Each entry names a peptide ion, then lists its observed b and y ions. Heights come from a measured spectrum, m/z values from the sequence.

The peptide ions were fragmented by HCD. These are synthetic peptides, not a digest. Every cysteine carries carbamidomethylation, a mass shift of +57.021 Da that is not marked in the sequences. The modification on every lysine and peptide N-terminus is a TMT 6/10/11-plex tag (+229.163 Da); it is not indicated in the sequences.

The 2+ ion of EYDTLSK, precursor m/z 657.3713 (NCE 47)
359.213 100 <b1>, 376.276 67 <y1>, 463.308 58 <y2>, 522.276 24 <b2>, 576.392 22 <y3>, 637.303 97 <b3>, 677.440 23 <y4>, 738.351 25 <b4>, 851.435 10 <b5>

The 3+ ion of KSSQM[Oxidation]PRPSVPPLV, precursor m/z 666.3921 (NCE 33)
118.086 11 <y1>, 231.170 4 <y2>, 294.218 4 <b1^2>, 328.223 19 <y3>, 337.734 2 <b2^2>, 381.250 4 <b3^2>, 425.276 100 <y4>, 445.279 7 <b4^2>, 518.797 5 <b5^2>, 587.428 2 <b1>
737.416 7 <b9^2>, 786.950 74 <b10^2>, 835.477 2 <b11^2>, 940.545 4 <b13^2>, 961.583 4 <y9>

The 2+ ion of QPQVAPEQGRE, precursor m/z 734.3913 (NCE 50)
148.060 5 <y1>, 304.162 6 <y2>, 358.229 100 <b1>, 361.183 10 <y3>, 455.282 9 <b2>, 489.242 25 <y4>, 507.254 2 <y9^2>, 583.340 45 <b3>, 618.284 3 <y5>, 682.409 15 <b4>
715.337 20 <y6>, 753.446 6 <b5>, 786.374 12 <y7>, 885.442 7 <y8>, 1013.501 2 <y9>, 1110.554 10 <y10>

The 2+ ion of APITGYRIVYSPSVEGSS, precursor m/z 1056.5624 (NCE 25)
301.207 100 <b1>, 379.146 4 <y4>, 398.260 3 <b2>, 478.214 3 <y5>, 511.344 10 <b3>, 600.869 3 <b9^2>, 612.392 7 <b4>, 662.299 32 <y7>, 669.413 3 <b5>, 682.400 7 <b10^2>
725.916 12 <b11^2>, 749.331 20 <y8>, 817.959 15 <b13^2>, 832.477 3 <b6>, 867.493 35 <b14^2>, 906.462 13 <y17^2>, 912.395 8 <y9>, 932.014 89 <b15^2>, 960.525 21 <b16^2>, 1004.041 51 <b17^2>
1101.662 5 <b8>, 1200.730 9 <b9>, 1363.794 7 <b10>, 1450.826 7 <b11>, 1500.733 4 <y14>, 1811.917 8 <y17>

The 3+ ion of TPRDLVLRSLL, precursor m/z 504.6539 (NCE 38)
132.102 31 <y1>, 245.186 8 <y2>, 292.690 36 <b3^2>, 301.205 7 <y5^2>, 331.218 58 <b1>, 332.218 7 <y3>, 350.203 100 <b4^2>, 350.739 2 <y6^2>, 406.745 13 <b5^2>, 456.279 58 <b6^2>
464.795 4 <y8^2>, 488.319 28 <y4>, 512.821 40 <b7^2>, 590.872 4 <b8^2>, 591.372 38 <y10^2>, 601.403 75 <y5>, 700.472 60 <y6>, 813.556 40 <y7>, 911.551 6 <b6>, 928.583 24 <y8>